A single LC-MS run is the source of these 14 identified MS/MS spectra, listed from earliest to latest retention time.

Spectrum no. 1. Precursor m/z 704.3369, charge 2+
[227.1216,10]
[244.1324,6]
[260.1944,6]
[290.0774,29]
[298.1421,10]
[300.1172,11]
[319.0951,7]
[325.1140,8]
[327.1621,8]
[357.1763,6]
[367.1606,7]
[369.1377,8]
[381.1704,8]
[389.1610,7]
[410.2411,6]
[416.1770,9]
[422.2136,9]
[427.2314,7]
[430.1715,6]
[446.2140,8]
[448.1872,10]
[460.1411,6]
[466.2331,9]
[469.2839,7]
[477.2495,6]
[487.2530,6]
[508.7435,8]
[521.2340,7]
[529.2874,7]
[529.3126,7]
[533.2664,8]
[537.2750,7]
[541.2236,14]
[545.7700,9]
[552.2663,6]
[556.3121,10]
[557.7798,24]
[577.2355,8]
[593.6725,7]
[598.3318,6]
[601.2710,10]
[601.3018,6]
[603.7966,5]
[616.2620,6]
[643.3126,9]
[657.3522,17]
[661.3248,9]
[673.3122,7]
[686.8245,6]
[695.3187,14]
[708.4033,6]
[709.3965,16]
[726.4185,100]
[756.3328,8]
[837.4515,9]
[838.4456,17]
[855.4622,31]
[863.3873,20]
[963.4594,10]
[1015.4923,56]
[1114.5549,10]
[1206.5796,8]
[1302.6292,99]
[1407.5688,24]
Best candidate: TTDKVSDDINSGR
Probability: 0.90
Modifications: none
Marked peaks: 300.1172 = b3-H2O; 537.2750 = y10-NH3++; 545.7700 = y10++; 643.3126 = y6-H2O; 661.3248 = y6; 863.3873 = y8

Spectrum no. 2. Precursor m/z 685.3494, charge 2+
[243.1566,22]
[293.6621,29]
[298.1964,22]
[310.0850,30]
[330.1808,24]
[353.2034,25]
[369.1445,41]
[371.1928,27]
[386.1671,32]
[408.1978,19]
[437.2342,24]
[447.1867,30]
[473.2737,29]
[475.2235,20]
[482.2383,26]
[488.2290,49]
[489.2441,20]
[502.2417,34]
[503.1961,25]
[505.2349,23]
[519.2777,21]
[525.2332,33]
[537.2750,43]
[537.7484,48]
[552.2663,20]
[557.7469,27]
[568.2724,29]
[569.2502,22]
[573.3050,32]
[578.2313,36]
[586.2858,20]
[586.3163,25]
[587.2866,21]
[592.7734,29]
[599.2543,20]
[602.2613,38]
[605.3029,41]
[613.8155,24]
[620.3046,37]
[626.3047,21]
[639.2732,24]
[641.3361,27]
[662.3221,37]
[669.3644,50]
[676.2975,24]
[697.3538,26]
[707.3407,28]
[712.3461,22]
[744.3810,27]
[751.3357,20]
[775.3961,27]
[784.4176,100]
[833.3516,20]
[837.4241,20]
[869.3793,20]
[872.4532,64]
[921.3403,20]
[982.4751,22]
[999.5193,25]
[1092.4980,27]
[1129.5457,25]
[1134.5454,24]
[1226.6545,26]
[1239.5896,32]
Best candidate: IQEQSPAKPTSSP
Probability: 0.90
Modifications: none
Marked peaks: 371.1928 = b3; 386.1671 = internal-QEQ; 488.2290 = y5; 568.2724 = b5-H2O; 569.2502 = b5-NH3; 586.2858 = b5; 620.3046 = y12-NH3++; 669.3644 = y7-H2O; 784.4176 = y8; 982.4751 = y10-NH3; 999.5193 = y10; 1239.5896 = y12-NH3

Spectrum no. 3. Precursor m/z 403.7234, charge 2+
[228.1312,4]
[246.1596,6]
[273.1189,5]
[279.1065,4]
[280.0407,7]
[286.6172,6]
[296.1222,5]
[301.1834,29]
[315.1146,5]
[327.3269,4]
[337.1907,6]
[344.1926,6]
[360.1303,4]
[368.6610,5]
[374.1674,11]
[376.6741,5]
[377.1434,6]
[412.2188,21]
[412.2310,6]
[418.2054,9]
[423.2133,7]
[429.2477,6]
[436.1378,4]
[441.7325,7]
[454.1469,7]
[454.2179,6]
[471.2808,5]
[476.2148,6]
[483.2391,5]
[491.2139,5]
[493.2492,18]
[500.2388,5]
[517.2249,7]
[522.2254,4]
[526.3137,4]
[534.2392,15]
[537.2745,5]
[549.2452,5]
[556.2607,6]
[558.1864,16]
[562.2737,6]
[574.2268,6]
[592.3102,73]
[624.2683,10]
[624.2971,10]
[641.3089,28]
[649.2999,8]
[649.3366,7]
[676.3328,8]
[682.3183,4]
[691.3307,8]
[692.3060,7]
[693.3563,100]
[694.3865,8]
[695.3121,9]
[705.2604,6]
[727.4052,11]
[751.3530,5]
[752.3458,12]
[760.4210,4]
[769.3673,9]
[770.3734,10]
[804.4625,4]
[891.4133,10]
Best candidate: ITYQGPK
Probability: 0.98
Modifications: none
Marked peaks: 301.1834 = y3; 412.2188 = y4-NH3; 429.2477 = y4; 592.3102 = y5; 676.3328 = y6-NH3; 693.3563 = y6

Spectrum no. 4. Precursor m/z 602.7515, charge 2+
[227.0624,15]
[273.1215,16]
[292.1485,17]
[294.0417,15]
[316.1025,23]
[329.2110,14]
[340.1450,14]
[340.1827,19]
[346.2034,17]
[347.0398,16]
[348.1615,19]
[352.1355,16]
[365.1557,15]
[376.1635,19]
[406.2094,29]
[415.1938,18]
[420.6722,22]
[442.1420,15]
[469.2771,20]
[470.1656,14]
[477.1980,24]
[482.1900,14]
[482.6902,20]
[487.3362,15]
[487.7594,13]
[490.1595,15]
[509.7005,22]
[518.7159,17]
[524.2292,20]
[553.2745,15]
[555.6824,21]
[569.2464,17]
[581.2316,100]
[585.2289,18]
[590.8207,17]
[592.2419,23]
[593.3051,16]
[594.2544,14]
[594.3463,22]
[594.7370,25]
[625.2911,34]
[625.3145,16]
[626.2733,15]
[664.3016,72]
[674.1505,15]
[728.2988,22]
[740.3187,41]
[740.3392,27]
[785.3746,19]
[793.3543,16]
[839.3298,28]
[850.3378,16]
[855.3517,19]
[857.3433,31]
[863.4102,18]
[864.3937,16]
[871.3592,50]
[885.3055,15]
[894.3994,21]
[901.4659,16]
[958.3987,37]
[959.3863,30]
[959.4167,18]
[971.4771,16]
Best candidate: M[Oxidation]VTEFGM[Oxidation]SDR
Probability: 0.90
Modifications: oxidation on M1 and oxidation on M7
Marked peaks: 273.1215 = y2-NH3; 348.1615 = b3; 477.1980 = b4; 581.2316 = y5; 664.3016 = y6-CH4SO; 728.2988 = y6; 839.3298 = y7-H2O; 857.3433 = y7; 958.3987 = y8

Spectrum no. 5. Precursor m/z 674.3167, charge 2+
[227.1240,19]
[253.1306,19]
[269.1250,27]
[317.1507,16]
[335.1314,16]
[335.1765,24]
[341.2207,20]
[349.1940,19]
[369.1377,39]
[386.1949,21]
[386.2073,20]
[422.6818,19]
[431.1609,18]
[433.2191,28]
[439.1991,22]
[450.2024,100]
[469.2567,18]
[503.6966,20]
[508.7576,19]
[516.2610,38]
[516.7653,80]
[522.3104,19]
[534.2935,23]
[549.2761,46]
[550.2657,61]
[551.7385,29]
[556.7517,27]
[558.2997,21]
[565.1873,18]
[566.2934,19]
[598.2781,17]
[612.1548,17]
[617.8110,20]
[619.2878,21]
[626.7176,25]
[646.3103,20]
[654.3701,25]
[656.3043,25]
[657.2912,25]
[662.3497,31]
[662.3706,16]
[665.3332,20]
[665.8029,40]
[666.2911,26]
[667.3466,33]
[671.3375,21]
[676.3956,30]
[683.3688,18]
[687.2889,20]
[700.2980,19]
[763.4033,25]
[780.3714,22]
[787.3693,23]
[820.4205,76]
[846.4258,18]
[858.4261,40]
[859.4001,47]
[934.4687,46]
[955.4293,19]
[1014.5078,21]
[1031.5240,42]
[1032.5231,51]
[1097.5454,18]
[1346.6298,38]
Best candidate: SNDPNGTLVDGMK
Probability: 0.99
Modifications: none
Marked peaks: 269.1250 = internal-PNG; 335.1765 = y3; 386.2073 = internal-NGTL; 450.2024 = y4; 516.2610 = y10++; 549.2761 = y5; 662.3497 = y6; 665.8029 = parent-NH3++; 763.4033 = y7; 820.4205 = y8; 934.4687 = y9; 1014.5078 = y10-NH3; 1031.5240 = y10; 1032.5231 = y10 isotope

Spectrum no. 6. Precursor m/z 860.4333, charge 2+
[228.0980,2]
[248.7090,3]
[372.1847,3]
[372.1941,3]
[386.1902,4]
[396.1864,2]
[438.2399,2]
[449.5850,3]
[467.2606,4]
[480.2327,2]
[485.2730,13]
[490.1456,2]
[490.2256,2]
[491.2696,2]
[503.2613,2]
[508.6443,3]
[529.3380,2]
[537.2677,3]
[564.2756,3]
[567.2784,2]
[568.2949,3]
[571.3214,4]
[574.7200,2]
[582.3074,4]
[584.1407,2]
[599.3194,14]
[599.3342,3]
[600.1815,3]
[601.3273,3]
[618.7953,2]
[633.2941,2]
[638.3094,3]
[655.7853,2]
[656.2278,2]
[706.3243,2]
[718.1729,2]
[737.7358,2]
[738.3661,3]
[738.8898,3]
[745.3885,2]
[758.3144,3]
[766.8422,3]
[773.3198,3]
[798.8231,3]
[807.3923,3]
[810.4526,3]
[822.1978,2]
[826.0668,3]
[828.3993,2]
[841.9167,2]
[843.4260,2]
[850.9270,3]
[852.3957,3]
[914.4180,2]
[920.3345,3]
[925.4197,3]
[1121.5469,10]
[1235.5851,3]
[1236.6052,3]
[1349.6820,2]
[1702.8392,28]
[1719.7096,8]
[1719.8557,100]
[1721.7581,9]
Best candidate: ENKINPISGEASEGFK
Probability: 0.90
Modifications: none
Marked peaks: 372.1847 = b3; 467.2606 = b4-H2O; 485.2730 = b4; 567.2784 = y5; 568.2949 = b11-H2O++; 571.3214 = a5; 599.3194 = b5; 638.3094 = y6; 738.8898 = y14++; 1121.5469 = y11; 1235.5851 = y12; 1719.8557 = parent

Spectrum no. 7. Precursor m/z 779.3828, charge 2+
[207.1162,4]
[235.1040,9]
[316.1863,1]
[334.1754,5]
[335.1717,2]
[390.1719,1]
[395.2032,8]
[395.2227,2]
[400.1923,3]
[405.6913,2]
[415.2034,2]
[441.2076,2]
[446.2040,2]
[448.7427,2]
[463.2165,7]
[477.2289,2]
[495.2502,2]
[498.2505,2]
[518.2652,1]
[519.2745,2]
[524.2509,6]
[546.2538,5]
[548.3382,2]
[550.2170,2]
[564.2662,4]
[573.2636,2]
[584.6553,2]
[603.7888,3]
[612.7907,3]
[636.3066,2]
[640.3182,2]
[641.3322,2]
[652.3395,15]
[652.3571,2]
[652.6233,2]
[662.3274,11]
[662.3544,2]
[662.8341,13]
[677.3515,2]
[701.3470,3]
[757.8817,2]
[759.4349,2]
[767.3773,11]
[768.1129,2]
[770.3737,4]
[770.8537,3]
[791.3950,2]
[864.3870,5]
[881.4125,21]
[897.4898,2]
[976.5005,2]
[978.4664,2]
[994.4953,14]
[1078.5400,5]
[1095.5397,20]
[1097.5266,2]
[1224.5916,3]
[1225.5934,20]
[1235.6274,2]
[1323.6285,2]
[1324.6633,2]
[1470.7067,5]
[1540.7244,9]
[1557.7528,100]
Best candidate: SFVETLNDKEGYR
Probability: 0.99
Modifications: none
Marked peaks: 207.1162 = a2; 235.1040 = b2; 334.1754 = b3; 395.2032 = y3; 441.2076 = y7++; 463.2165 = b4; 524.2509 = y4; 546.2538 = b5-H2O; 564.2662 = b5; 603.7888 = y10-H2O++; 612.7907 = y10++; 652.3395 = y5; 662.3274 = y11++; 662.8341 = y11++ isotope; 677.3515 = b6; 767.3773 = y6; 770.3737 = parent-H2O++; 770.8537 = parent-NH3++; 791.3950 = b7; 864.3870 = y7-NH3; 881.4125 = y7; 976.5005 = y8-H2O; 994.4953 = y8; 1095.5397 = y9; 1224.5916 = y10; 1323.6285 = y11; 1470.7067 = y12; 1557.7528 = parent

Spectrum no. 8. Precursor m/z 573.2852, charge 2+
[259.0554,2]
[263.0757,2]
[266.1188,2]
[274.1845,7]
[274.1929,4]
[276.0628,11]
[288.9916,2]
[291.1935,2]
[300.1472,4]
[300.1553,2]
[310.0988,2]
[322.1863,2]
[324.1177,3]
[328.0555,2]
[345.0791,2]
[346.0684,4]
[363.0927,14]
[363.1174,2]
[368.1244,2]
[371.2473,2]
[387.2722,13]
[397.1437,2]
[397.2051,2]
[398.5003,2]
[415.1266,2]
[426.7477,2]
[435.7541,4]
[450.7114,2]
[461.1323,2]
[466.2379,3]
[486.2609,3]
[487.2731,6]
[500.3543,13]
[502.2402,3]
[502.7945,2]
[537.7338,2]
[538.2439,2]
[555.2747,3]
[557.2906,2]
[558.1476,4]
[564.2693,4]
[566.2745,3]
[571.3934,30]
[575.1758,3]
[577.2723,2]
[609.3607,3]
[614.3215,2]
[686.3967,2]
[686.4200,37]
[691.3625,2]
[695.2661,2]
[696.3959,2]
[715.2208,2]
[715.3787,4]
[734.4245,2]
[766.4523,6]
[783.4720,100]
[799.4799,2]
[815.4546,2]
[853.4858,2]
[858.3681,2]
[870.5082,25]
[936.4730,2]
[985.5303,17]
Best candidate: C[Carbamidomethyl]DSPDAILVR
Probability: 0.99
Modifications: carbamidomethylation on C1
Marked peaks: 274.1845 = y2; 276.0628 = b2; 300.1553 = internal-DAI; 363.0927 = b3; 387.2722 = y3; 397.2051 = internal-PDAI; 426.7477 = y8-H2O++; 435.7541 = y8++; 500.3543 = y4; 564.2693 = parent-H2O++; 571.3934 = y5; 575.1758 = b5; 609.3607 = internal-PDAILV; 686.4200 = y6; 766.4523 = y7-NH3; 783.4720 = y7; 853.4858 = y8-NH3; 870.5082 = y8; 985.5303 = y9

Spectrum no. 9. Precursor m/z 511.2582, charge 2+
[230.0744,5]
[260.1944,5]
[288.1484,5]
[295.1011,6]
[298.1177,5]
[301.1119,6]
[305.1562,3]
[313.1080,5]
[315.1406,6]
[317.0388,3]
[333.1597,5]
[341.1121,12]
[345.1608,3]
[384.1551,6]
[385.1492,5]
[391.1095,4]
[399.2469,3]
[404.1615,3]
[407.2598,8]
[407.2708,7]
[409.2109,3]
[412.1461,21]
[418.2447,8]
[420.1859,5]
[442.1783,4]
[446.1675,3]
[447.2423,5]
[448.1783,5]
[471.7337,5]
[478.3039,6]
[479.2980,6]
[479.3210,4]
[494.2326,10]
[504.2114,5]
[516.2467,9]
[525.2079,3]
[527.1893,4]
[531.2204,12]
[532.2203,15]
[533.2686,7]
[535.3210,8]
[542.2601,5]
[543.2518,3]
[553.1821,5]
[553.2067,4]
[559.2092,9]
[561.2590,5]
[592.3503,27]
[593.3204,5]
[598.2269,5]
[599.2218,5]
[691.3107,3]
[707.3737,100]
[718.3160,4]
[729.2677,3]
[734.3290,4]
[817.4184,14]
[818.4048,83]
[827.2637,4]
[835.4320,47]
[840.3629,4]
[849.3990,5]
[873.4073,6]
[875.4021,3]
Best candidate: WQDGGAFLK
Probability: 0.99
Modifications: none
Marked peaks: 230.0744 = internal-DGG; 260.1944 = y2; 298.1177 = b2-NH3; 301.1119 = internal-QDG; 315.1406 = b2; 407.2598 = y3; 409.2109 = y8-H2O++; 478.3039 = y4; 527.1893 = b5-NH3; 535.3210 = y5; 592.3503 = y6; 598.2269 = b6-NH3; 707.3737 = y7; 817.4184 = y8-H2O; 818.4048 = y8-NH3; 835.4320 = y8; 875.4021 = b8

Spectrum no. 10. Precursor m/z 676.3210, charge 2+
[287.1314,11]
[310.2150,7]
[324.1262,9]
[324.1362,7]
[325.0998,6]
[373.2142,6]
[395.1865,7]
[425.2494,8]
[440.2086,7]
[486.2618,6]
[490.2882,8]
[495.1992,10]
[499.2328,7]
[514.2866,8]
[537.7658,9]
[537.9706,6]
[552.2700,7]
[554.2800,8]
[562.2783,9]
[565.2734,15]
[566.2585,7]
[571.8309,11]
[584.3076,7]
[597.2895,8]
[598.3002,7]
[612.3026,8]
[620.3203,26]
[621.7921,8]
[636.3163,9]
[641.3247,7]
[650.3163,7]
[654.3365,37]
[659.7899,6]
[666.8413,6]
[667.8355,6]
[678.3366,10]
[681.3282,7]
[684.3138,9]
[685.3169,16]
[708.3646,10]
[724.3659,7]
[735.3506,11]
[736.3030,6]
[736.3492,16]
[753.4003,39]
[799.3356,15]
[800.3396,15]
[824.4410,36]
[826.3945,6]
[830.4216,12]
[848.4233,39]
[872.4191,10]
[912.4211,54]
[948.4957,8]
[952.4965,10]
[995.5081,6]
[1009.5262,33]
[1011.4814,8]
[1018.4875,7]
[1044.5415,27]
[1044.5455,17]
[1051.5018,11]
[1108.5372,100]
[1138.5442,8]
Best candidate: NEPVLDSAM[Oxidation]FGR
Probability: 0.99
Modifications: oxidation on M9
Marked peaks: 440.2086 = b4; 597.2895 = y5; 650.3163 = b6-H2O; 684.3138 = y6; 799.3356 = y7; 800.3396 = y7 isotope; 826.3945 = b8; 848.4233 = y8-CH4SO; 912.4211 = y8; 1011.4814 = y9; 1044.5415 = y10-CH4SO; 1108.5372 = y10
Likely also present: AGNTGQAVAFFNR, charge 2, m/z 676.84; its peaks: 654.3365 = y5; 753.4003 = y6; 824.4410 = y7; 952.4965 = y8

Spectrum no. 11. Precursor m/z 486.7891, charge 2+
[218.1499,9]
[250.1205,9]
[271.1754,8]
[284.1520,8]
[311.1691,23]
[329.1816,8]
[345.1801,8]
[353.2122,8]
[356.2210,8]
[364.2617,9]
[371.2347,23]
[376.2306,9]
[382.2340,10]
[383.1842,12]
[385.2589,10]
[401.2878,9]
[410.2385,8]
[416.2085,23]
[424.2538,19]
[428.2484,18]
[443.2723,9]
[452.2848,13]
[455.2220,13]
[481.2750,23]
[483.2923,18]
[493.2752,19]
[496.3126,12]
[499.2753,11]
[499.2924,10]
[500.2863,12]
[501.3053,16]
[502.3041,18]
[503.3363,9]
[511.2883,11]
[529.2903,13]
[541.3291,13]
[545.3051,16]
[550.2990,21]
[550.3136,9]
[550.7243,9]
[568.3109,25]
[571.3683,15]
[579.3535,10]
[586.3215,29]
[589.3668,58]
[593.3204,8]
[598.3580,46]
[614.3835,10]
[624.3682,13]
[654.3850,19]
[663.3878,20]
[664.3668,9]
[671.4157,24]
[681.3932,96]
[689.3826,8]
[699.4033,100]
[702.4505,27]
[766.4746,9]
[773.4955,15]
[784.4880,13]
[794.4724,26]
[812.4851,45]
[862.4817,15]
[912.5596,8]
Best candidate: EKASILGIAA
Probability: 0.99
Modifications: none
Marked peaks: 311.1691 = b3-H2O; 329.1816 = b3; 416.2085 = b4; 501.3053 = a5; 511.2883 = b5-H2O; 529.2903 = b5; 624.3682 = b6-H2O; 681.3932 = b7-H2O; 699.4033 = b7; 784.4880 = a8; 794.4724 = b8-H2O; 812.4851 = b8

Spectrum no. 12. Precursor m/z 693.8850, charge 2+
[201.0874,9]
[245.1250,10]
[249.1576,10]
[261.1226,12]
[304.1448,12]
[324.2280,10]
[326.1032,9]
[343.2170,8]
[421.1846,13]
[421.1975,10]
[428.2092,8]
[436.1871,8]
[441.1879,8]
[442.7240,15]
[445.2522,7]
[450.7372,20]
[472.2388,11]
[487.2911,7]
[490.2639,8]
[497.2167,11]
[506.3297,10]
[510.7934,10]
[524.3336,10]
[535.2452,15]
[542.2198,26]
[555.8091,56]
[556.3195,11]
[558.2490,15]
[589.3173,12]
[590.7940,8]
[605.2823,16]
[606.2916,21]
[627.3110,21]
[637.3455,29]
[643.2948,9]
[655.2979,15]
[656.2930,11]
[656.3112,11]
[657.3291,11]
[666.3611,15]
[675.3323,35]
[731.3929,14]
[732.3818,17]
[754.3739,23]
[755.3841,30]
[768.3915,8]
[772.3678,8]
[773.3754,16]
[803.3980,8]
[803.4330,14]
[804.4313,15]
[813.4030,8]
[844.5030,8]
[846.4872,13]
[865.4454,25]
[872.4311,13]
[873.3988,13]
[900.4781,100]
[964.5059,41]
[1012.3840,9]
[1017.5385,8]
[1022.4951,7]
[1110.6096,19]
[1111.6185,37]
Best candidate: IYPLPHC[Carbamidomethyl]FIVK
Probability: 0.99
Modifications: carbamidomethylation on C7
Marked peaks: 249.1576 = a2; 445.2522 = internal-PLPH; 450.7372 = y7++; 487.2911 = b4; 506.3297 = y4; 542.2198 = internal-PHC[Carbamidomethyl]F; 555.8091 = y9++; 558.2490 = internal-HC[Carbamidomethyl]FI; 605.2823 = internal-PLPHC[Carbamidomethyl]; 637.3455 = y10++; 655.2979 = internal-PHC[Carbamidomethyl]FI; 666.3611 = y5; 754.3739 = internal-PHC[Carbamidomethyl]FIV; 803.4330 = y6; 900.4781 = y7; 1110.6096 = y9

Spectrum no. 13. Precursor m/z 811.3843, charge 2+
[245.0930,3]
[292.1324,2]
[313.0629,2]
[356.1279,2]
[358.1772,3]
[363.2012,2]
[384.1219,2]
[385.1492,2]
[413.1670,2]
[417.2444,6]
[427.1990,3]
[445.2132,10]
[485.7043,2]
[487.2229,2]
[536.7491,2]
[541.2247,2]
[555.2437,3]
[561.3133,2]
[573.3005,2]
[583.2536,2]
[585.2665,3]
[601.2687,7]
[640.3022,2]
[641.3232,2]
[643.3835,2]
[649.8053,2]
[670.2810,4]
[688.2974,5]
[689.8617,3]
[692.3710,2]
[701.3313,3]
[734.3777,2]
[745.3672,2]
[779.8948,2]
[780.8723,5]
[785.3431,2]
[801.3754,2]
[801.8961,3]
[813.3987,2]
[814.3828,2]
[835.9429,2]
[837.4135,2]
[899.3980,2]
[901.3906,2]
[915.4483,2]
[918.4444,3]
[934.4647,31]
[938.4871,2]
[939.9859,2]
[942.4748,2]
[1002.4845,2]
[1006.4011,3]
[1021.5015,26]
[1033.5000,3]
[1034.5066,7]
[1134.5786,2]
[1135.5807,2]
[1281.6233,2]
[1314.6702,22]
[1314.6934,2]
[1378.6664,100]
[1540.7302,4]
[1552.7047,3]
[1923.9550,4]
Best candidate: NEPM[Oxidation]ISPFSADLER
Probability: 0.99
Modifications: oxidation on M4
Marked peaks: 358.1772 = internal-PM[Oxidation]I; 417.2444 = y3; 445.2132 = internal-PM[Oxidation]IS; 487.2229 = internal-EPM[Oxidation]I; 583.2536 = b5-H2O; 601.2687 = b5; 641.3232 = y11++; 670.2810 = b6-H2O; 688.2974 = b6; 745.3672 = y13-H2O++; 785.3431 = b7; 837.4135 = y7; 934.4647 = y8; 1021.5015 = y9; 1134.5786 = y10; 1135.5807 = y10 isotope; 1281.6233 = y11; 1314.6702 = y12-CH4SO; 1378.6664 = y12

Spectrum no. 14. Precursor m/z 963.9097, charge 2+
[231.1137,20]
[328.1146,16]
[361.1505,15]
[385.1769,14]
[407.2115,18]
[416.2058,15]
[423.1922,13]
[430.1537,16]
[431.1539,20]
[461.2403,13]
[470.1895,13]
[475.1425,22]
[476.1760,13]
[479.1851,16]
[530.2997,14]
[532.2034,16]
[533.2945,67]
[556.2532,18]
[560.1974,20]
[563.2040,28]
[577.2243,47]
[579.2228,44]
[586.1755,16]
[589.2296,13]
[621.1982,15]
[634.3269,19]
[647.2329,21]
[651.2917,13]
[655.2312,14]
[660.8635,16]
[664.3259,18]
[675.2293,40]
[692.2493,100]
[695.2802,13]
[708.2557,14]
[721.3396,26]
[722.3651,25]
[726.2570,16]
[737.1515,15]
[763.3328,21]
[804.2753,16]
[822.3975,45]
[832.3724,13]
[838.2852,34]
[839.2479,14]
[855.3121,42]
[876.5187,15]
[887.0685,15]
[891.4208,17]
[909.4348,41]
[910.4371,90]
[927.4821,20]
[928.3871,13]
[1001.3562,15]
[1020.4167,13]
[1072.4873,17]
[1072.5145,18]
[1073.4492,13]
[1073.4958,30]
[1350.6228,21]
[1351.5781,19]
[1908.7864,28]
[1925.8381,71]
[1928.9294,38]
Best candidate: AEDNFDYYSTGMADLSK
Probability: 0.99
Modifications: none
Marked peaks: 361.1505 = internal-TGMA; 430.1537 = b4; 533.2945 = y5; 560.1974 = b5-NH3; 577.2243 = b5; 589.2296 = internal-FDYY; 664.3259 = y6; 675.2293 = b6-NH3; 692.2493 = b6; 822.3975 = y8; 838.2852 = b7-NH3; 855.3121 = b7; 891.4208 = y9-H2O; 909.4348 = y9; 928.3871 = y16++; 1001.3562 = b8-NH3; 1072.4873 = y10

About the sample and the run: Organism(s): Schizosaccharomyces pombe 927. Conditions of this sample: material: mitochondria; extract: anti-cMyc immunoprecipitate. Digested with trypsin. Note that the instrument was timsTOF Pro.